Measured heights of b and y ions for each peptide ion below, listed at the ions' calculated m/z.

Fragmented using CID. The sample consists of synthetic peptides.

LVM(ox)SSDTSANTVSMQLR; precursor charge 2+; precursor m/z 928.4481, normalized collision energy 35
288.203 2 y2
360.195 2 b3
416.262 10 y3
447.227 1 b4
510.269 1 y9^2
534.259 2 b5
547.302 11 y4
604.309 1 y11^2
634.334 100 y5
649.286 7 b6
733.403 17 y6
748.854 1 y14^2
750.334 9 b7
822.372 22 y15^2
834.450 15 y7
837.366 7 b8
871.906 2 y16^2
908.403 7 b9
948.493 26 y8
1019.530 20 y9
1022.446 7 b10
1106.562 26 y10
1123.494 10 b11
1207.610 18 y11
1222.562 27 b12
1309.594 5 b13
1322.637 16 y12
1409.669 5 y13
1440.635 4 b14
1496.701 11 y14
1568.693 4 b15
1681.777 5 b16

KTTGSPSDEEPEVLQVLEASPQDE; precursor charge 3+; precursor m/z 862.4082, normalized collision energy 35
263.087 2 y2
286.656 1 b6^2
330.172 1 b7^2
331.198 1 b3
388.219 2 b4
391.146 4 y3
452.206 3 b9^2
475.251 7 b5
488.199 35 y4
516.728 8 b10^2
565.254 5 b11^2
572.304 4 b6
575.231 43 y5
646.268 22 y6
659.336 10 b7
679.310 34 b13^2
735.852 15 b14^2
774.363 19 b8
775.310 100 y7
799.881 21 b15^2
849.415 31 b16^2
888.395 31 y8
903.405 15 b9
905.957 24 b17^2
970.478 32 b18^2
987.463 14 y9
1005.997 82 b19^2
1032.448 47 b10
1049.513 60 b20^2
1098.039 14 b21^2
1115.521 40 y10
1129.501 12 b11
1162.069 58 b22^2
1219.582 34 b23^2
1228.606 47 y11
1258.543 2 b12
1327.674 2 y12
1357.612 2 b13
1456.717 1 y13
1470.696 2 b14
1553.769 7 y14
1598.754 1 b15
1682.812 1 y15
1810.907 1 b17
1811.854 1 y16
1939.949 1 b18

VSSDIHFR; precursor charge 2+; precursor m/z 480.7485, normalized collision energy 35
175.119 5 y1
187.108 13 b2
274.140 1 b3
286.669 7 y4^2
320.158 1 b6^2
322.187 26 y2
344.182 4 y5^2
387.698 92 y6^2
389.167 12 b4
393.693 1 b7^2
431.214 100 y7^2
459.246 43 y3
502.251 7 b5
572.330 23 y4
639.310 16 b6
687.357 18 y5
774.389 61 y6
786.378 9 b7
861.421 21 y7

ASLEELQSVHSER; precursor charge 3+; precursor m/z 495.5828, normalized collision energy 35
152.584 1 y2^2
159.076 3 b2
175.119 1 y1
264.630 2 y4^2
272.160 2 b3
304.162 1 y2
314.164 2 y5^2
357.680 15 y6^2
391.194 1 y3
401.203 7 b4
421.709 12 y7^2
478.251 26 y8^2
528.253 2 y4
530.246 3 b5
542.773 49 y9^2
547.777 1 b10^2
607.294 96 y10^2
627.321 1 y5
643.330 4 b6
655.815 2 b12^2
663.836 100 y11^2
707.352 17 y12^2
714.353 1 y6
771.388 3 b7
842.411 1 y7
858.420 1 b8
955.496 1 y8
957.489 1 b9

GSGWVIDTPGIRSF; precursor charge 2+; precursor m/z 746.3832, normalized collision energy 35
253.118 1 y2
388.162 3 b4
389.216 2 y7^2
409.219 14 y3
487.230 12 b5
503.272 1 y9^2
522.303 2 y4
579.325 3 y5
600.314 15 b6
620.328 4 b12^2
645.846 6 y11^2
663.844 100 b13^2
674.356 10 y12^2
676.378 50 y6
715.341 17 b7
717.872 9 y13^2
777.425 18 y7
816.389 21 b8
892.452 27 y8
913.441 2 b9
970.463 1 b10
1005.536 42 y9
1083.547 12 b11
1104.605 16 y10
1239.648 1 b12
1290.684 1 y11
1326.680 7 b13

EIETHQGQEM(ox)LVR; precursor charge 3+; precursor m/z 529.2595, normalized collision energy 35
175.119 29 y1
194.139 1 y3^2
243.134 4 b2
267.657 7 y4^2
274.187 35 y2
332.178 29 y5^2
372.177 3 b3
387.271 41 y3
396.208 16 y6^2
424.718 20 y7^2
462.215 3 b8^2
473.224 1 b4
488.748 25 y8^2
534.307 30 y4
557.277 41 y9^2
600.253 11 b10^2
607.801 100 y10^2
610.283 2 b5
656.796 2 b11^2
663.349 94 y5
672.322 87 y11^2
706.330 4 b12^2
728.864 1 y12^2
738.342 1 b6
791.408 4 y6
795.363 1 b7
848.429 2 y7
923.422 1 b8
976.488 1 y8
1052.464 1 b9

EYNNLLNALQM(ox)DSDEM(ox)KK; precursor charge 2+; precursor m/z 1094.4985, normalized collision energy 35
407.156 1 b3
422.243 10 y3
521.199 5 b4
551.286 35 y4
572.236 8 y9^2
628.779 2 y10^2
634.283 37 b5
666.313 20 y5
721.319 8 y12^2
747.367 21 b6
753.345 84 y6
777.861 13 y13^2
834.403 34 y14^2
861.410 12 b7
868.372 27 y7
891.424 22 y15^2
932.447 37 b8
948.445 47 y16^2
1015.407 66 y8
1029.977 54 y17^2
1045.531 68 b9
1143.466 42 y9
1173.590 21 b10
1256.550 65 y10
1320.625 6 b11
1327.587 52 y11
1435.652 24 b12
1441.630 100 y12
1522.684 1 b13
1554.714 56 y13
1637.711 18 b14
1667.798 11 y14
1766.754 3 b15
1781.841 5 y15

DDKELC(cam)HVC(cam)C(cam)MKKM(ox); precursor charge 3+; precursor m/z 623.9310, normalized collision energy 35
180.082 1 b3^2
231.061 3 b2
277.145 13 y4^2
294.148 9 y2
301.145 3 b5^2
357.161 3 y5^2
359.156 6 b3
381.160 2 b6^2
422.243 7 y3
437.176 10 y6^2
449.690 15 b7^2
486.710 35 y7^2
488.199 16 b4
499.224 22 b8^2
553.284 15 y4
579.239 47 b9^2
601.283 18 b5
635.255 22 y9^2
659.255 14 b10^2
691.797 40 y10^2
713.314 39 y5
724.775 35 b11^2
756.318 100 y11^2
761.313 16 b6
788.822 25 b12^2
820.366 25 y12^2
852.870 48 b13^2
873.345 38 y6
877.879 10 y13^2
898.372 17 b7
972.413 8 y7
997.441 7 b8
1109.472 2 y8
1157.471 1 b9
1269.503 1 y9
1317.502 1 b10
1448.542 1 b11
1511.630 1 y11

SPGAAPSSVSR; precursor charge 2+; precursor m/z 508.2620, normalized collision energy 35
175.119 1 y1
185.092 4 b2
242.114 8 b3
262.151 4 y2
268.145 1 y5^2
313.151 14 b4
316.672 9 y6^2
352.190 4 y7^2
361.219 1 y3
384.188 35 b5
387.709 1 y8^2
416.220 1 y9^2
448.251 3 y4
464.746 23 y10^2
481.241 2 b6
535.283 2 y5
568.273 1 b7
632.336 100 y6
655.305 1 b8
703.373 43 y7
754.373 2 b9
774.410 6 y8
831.432 15 y9
841.405 1 b10
928.485 1 y10

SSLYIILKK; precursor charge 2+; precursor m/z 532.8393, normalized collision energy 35
175.071 5 b2
251.192 1 y4^2
275.208 11 y2
288.155 13 b3
307.734 1 y5^2
388.292 21 y3
389.265 6 y6^2
445.807 89 y7^2
451.219 18 b4
459.787 1 b8^2
489.323 27 y8^2
501.376 49 y4
564.303 13 b5
614.460 74 y5
677.387 16 b6
777.523 100 y6
790.471 12 b7
890.607 27 y7
918.566 2 b8
977.639 1 y8

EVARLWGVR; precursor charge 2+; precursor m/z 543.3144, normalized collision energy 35
175.119 22 y1
228.632 1 b4^2
229.118 6 b2
259.148 1 y4^2
274.187 2 y2
285.174 1 b5^2
300.155 1 b3
331.209 18 y3
378.214 1 b6^2
393.740 5 y6^2
406.724 1 b7^2
429.259 13 y7^2
456.257 13 b4
456.259 13 b8^2
478.793 100 y8^2
517.288 34 y4
569.341 5 b5
630.372 34 y5
755.420 10 b6
786.473 1 y6
812.441 10 b7
857.510 3 y7
911.510 33 b8
956.579 1 y8

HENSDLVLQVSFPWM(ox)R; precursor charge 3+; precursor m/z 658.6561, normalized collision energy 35
254.620 1 y3^2
267.109 1 b2
303.147 12 y4^2
322.154 1 y2
348.651 1 b6^2
376.681 7 y5^2
381.152 1 b3
398.185 5 b7^2
420.197 3 y6^2
454.727 35 b8^2
468.184 1 b4
469.731 6 y7^2
508.234 3 y3
518.757 17 b9^2
533.761 6 y8^2
568.291 92 b10^2
583.211 2 b5
590.303 6 y9^2
605.286 100 y4
611.807 58 b11^2
639.837 1 y10^2
685.341 7 b12^2
696.295 8 b6
696.379 8 y11^2
733.867 4 b13^2
752.355 48 y5
795.363 44 b7
797.408 4 y13^2
826.907 1 b14^2
839.387 74 y6
854.430 1 y14^2
900.425 10 b15^2
908.447 13 b8
918.951 1 y15^2
938.455 19 y7
1036.506 17 b9
1066.514 7 y8
1135.574 3 b10
1179.598 1 y9
1222.606 2 b11
1278.666 1 y10
1369.675 3 b12